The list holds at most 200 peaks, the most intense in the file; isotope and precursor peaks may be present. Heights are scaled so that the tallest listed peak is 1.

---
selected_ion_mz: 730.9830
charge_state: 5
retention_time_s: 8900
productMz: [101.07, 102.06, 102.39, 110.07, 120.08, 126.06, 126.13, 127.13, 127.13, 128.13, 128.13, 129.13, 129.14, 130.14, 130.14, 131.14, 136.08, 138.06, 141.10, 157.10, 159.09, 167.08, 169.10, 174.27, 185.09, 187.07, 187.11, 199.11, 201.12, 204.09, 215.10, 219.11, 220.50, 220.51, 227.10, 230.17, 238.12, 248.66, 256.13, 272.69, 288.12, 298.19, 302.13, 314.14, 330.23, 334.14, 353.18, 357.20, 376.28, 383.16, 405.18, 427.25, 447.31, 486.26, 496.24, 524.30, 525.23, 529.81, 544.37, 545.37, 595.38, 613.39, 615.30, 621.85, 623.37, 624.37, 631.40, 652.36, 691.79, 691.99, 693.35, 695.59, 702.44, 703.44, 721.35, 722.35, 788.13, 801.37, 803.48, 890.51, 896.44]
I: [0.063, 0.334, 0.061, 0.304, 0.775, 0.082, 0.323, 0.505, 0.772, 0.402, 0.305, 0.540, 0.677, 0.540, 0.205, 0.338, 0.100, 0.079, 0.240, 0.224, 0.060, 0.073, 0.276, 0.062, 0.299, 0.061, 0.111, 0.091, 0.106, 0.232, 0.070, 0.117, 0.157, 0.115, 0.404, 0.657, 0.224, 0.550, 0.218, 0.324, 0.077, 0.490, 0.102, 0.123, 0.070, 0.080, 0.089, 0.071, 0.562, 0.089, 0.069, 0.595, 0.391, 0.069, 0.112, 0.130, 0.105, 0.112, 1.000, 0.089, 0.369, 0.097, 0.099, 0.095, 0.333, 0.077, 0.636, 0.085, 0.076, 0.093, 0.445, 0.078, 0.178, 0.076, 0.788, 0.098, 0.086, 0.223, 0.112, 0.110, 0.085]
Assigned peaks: imm(E) 102.06, imm(F) 120.08, tag reporter 126.13, tag reporter 127.13, tag reporter 127.13, tag reporter 128.13, tag reporter 128.13, tag reporter 129.13, tag reporter 129.14, tag reporter 130.14, tag reporter 130.14, tag reporter 131.14, int(AP-CO) 141.10, int(PS-CO) 157.10, int(PS-H2O) 167.08, int(AP) 169.10, int(PS) 185.09, int(AD) 187.07, int(SV) 187.11, int(PE-CO) 199.11, int(SL) 201.12, int(VD) 215.10, int(AF) 219.11, int(PE) 227.10, cleaved tag 230.17, int(APS-H2O) 238.12, int(APS) 256.13, y3++ 272.69, int(TAD) 288.12, int(SVD) 302.13, int(PES) 314.14, a2 330.23, int(DAF) 334.14, int(APSP) 353.18, y1 376.28, int(DAFA) 405.18, b3-H3PO4 427.25, y2 447.31, b4-H3PO4 524.30, b3 525.23, y9++ 529.81, y3 544.37, y3 isotope 545.37, y4-H2O 613.39, int(PESSLT) 615.30, y11++ 621.85, b5-H3PO4 623.37, b5-H3PO4 isotope 624.37, y4 631.40, a5 693.35, y5 702.44, y5 isotope 703.44, b5 721.35, b5 isotope 722.35, y6 803.48, y7 890.51
Putative IDs:
1. [+229.1629]-GAS[+79.9663]PVPESSLTADLLSVDAFAAPSPASTASPAK[+229.1629] [0.90]
Error: +6.9 ppm; Matched intensity: 81%; Backbone bonds with an ion: 11 of 32; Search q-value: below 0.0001; Protein: Clathrin coat assembly protein AP180 (Snap91, Q61548); Species: Mus musculus; Precursor neutral mass: 3649.879 Da

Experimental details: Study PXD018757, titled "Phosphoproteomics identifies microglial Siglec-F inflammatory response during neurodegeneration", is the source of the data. Sample from Mus musculus. Conditions of this sample: method: TMT labelled, phosphopeptide enrichment, LC-MS/MS. Digestion of the proteins employed trypsin. Fragmentation | HCD.